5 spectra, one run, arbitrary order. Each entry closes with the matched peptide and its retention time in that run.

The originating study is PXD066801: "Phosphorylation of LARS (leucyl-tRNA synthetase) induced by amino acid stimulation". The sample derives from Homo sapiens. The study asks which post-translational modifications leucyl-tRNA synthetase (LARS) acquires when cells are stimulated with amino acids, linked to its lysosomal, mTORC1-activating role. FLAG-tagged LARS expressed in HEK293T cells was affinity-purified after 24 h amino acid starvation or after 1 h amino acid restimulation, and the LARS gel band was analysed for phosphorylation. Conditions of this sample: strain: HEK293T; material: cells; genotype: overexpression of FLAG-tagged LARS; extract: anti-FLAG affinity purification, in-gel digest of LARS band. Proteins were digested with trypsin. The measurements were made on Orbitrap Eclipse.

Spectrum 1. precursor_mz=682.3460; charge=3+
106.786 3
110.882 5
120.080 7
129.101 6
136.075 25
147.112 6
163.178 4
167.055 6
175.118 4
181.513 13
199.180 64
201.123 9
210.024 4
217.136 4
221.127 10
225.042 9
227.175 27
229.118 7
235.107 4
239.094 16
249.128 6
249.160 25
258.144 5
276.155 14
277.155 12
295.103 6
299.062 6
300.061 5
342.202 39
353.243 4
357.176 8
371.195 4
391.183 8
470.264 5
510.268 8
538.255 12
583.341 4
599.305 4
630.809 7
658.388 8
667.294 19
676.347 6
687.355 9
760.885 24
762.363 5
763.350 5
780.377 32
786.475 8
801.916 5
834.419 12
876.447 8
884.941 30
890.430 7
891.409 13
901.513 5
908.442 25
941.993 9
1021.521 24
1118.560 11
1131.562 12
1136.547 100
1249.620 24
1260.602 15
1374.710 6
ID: YLTFFLEDDDKLEQIR, probability 0.99
Fragment ions:
175.118: y1
658.388: y5
786.475: y6
901.513: y7
1131.562: y9
1260.602: y10
630.809: y10 2+
687.355: y11 2+
760.885: y12 2+
834.419: y13 2+
884.941: y14 2+
277.155: b2
249.160: a2
676.347: parent-H2O 3+
371.195: internal-LEQ
120.080: immonium F
136.075: immonium Y
RT: 114.1 min

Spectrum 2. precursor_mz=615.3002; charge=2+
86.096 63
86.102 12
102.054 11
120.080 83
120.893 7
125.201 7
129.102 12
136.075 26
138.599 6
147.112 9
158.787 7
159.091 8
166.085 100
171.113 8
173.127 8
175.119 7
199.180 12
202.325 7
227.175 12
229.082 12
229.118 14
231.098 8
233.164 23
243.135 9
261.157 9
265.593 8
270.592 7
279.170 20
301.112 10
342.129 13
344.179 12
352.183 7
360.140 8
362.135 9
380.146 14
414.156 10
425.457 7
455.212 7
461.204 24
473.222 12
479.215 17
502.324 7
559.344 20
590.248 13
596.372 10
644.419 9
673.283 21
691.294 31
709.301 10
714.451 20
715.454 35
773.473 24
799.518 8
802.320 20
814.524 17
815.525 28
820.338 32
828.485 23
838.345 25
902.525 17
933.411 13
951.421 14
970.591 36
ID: ESYVETELIF, probability 0.99
Fragment ions:
166.085: y1
279.170: y2
380.146: b3
479.215: b4
709.301: b6
838.345: b7
951.421: b8
261.157: y2-H2O
362.135: b3-H2O
461.204: b4-H2O
590.248: b5-H2O
691.294: b6-H2O
820.338: b7-H2O
933.411: b8-H2O
102.054: a1
199.180: internal-LI-CO
227.175: internal-LI
229.118: internal-VE
231.098: internal-ET
243.135: internal-EL
342.129: internal-ETE-H2O
344.179: internal-TEL
360.140: internal-ETE
473.222: internal-ETEL
86.096: immonium L/I
120.080: immonium F
136.075: immonium Y
RT: 123.0 min

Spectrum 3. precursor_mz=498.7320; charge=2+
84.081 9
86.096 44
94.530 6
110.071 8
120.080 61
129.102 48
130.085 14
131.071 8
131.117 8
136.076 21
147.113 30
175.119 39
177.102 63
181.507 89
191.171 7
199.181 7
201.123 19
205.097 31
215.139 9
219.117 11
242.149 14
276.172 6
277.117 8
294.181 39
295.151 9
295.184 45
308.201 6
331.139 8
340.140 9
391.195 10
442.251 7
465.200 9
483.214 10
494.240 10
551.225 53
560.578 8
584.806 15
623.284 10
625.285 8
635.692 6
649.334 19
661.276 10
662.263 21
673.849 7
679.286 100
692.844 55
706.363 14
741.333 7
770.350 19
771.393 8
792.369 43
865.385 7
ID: GFIQC[Carbamidomethyl]SER, probability 0.99
Fragment ions:
175.119: y1
391.195: y3
551.225: y4
679.286: y5
792.369: y6
205.097: b2
661.276: y5-H2O
662.263: y5-NH3
331.139: y5-H2O 2+
177.102: a2
242.149: internal-IQ
86.096: immonium L/I
120.080: immonium F
RT: 29.4 min

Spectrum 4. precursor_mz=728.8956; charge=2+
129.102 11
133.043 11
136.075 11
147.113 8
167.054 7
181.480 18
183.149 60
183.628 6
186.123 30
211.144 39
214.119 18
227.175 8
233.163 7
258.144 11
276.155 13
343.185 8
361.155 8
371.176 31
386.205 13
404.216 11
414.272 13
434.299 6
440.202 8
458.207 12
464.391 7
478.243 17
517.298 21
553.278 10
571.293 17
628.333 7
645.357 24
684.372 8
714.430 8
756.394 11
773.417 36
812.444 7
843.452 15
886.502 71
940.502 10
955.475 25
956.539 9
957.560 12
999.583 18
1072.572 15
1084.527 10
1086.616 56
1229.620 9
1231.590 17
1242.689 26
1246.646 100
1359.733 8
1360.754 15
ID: PLC[Carbamidomethyl]SILQQIQEK, probability 0.99
Fragment ions:
147.113: y1
276.155: y2
404.216: y3
517.298: y4
645.357: y5
773.417: y6
886.502: y7
999.583: y8
1086.616: y9
1246.646: y10
1359.733: y11
211.144: b2
371.176: b3
458.207: b4
571.293: b5
684.372: b6
940.502: b8
129.102: y1-H2O
258.144: y2-H2O
386.205: y3-H2O
628.333: y5-NH3
756.394: y6-NH3
1229.620: y10-NH3
440.202: b4-H2O
553.278: b5-H2O
183.149: a2
343.185: a3
227.175: internal-IL
361.155: internal-LC[Carbamidomethyl]S
133.043: immonium C(cam)
RT: 91.9 min

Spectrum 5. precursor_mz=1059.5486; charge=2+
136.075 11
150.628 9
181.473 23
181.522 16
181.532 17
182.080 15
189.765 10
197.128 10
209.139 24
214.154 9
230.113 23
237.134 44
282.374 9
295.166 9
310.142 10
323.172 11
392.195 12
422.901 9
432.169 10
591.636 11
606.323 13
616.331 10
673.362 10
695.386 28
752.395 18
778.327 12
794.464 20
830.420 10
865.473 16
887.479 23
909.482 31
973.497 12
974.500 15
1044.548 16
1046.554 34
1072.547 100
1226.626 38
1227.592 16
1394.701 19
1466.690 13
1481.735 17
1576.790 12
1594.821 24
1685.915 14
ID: HVPVVYVDYPGPASLTQIY, probability 0.99
Fragment ions:
182.080: y1
295.166: y2
1046.554: y10
237.134: b2
695.386: b6
794.464: b7
909.482: b8
1072.547: b9
1226.626: b11
1394.701: b13
1481.735: b14
1594.821: b15
1576.790: b15-H2O
209.139: a2
1044.548: a9
197.128: internal-VP
230.113: internal-TQ
323.172: internal-PGPA
136.075: immonium Y
RT: 120.0 min